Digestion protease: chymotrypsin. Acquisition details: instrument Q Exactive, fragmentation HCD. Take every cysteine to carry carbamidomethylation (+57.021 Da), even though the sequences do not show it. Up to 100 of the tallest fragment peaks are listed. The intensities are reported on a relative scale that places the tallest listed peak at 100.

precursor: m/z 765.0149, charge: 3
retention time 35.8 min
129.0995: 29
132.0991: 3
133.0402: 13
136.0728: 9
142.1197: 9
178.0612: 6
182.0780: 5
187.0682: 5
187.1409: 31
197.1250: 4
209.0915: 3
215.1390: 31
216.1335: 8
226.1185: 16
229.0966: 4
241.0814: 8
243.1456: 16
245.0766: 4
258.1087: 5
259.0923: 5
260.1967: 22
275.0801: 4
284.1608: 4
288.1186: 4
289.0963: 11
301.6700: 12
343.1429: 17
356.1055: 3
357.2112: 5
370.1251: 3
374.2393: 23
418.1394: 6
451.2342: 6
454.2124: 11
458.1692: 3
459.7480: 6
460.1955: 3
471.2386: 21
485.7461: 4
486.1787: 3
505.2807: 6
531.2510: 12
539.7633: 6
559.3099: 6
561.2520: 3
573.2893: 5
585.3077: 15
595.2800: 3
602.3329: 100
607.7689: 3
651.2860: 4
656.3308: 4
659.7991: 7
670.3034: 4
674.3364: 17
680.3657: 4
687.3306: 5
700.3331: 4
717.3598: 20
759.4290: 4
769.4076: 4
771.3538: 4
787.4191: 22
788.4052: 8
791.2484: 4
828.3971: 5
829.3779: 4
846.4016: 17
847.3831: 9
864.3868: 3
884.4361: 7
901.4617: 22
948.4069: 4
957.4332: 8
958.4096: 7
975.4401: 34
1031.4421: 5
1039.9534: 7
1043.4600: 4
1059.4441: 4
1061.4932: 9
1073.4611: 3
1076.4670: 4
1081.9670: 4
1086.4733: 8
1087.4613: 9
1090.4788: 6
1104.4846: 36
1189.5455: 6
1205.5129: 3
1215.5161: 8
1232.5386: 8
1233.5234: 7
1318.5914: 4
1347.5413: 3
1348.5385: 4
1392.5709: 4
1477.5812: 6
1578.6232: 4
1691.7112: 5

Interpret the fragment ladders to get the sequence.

Since the precursor at m/z 765.0149 has charge 3+, its neutral mass is 2292.023 Da.

y ladder (C-terminus first), start = water + proton (19.018):
y2 260.1967: +241.1789 = a mass that would fit K + L/I
y3 374.2393: +114.0426 = N
y4 505.2807: +131.0414 = M
y5 602.3329: +97.0522 = P
y6 717.3598: +115.0269 = D
y7 846.4016: +129.0418 = E
y8 975.4401: +129.0385 = E
y9 1104.4846: +129.0445 = E
y10 1232.5386: +128.0540 = Q
y11 1392.5709: +160.0323 = C(+57.02)
Remaining mass between the last y ion and MH+: 900.46 = an unresolved gap

b series from the N-terminal end, starting value H+ (1.007):
b2 215.1390: +214.1317 = a mass that would fit L/I + T
b 559.3099: +344.1709 = an unresolved gap
b 674.3364: +115.0265 = D
b 787.4191: +113.0827 = L/I
b 901.4617: +114.0426 = N
b 1061.4932: +160.0315 = C(+57.02)
b 1189.5455: +128.0523 = Q
b 1318.5914: +129.0459 = E
b 1691.7112: +373.1198 = an unresolved gap

Together the steps give {214.1317}{344.1709}DLNCQEEEDPMN{241.1789}, with each open stretch written as its mass. I and L are not distinguished.

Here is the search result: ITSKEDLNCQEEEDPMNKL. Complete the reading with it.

214.1317: IT, 214.132 by calculation
344.1709: SKE, 344.170 by calculation
241.1789: KL, 241.179 by calculation
The whole peptide comes to 2292.025 Da, against 2292.023 measured.

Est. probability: 99%
Labelled peaks:
602.33 y5
1104.48 y9
975.44 y8
215.14 b2
374.24 y3
787.42 b7
901.46 b8
260.20 y2
471.24 PMNK internal
717.36 y6
343.14 PMN internal
846.40 y7
674.34 b6
243.15 NK internal
585.31 y5-NH3
531.25 b9++
301.67 y5++
289.10 CQ internal
1087.46 y9-NH3
1061.49 b9
241.08 EE-H2O internal
1232.54 y10
1215.52 y10-NH3
1086.47 y9-H2O
216.13 SK internal
957.43 y8-H2O
884.44 b8-NH3
659.80 b11++
1039.95 y17++
958.41 y8-NH3
1189.55 b10
418.14 CQE internal
451.23 b8++
505.28 y4
1090.48 y18++
559.31 b5
1691.71 b14
259.09 EE internal
1031.44 y17-NH3++
828.40 y7-H2O
258.11 QE internal
357.21 y3-NH3
1318.59 b11
1081.97 y18-NH3++
275.08 NC internal
700.33 y6-NH3
284.16 b3-H2O
829.38 y7-NH3
759.43 a7
651.29 b11-NH3++
1392.57 y11
656.33 b6-H2O
769.41 b7-H2O
245.08 ED internal
595.28 b10++
458.17 DPMN internal
607.77 y10-H2O++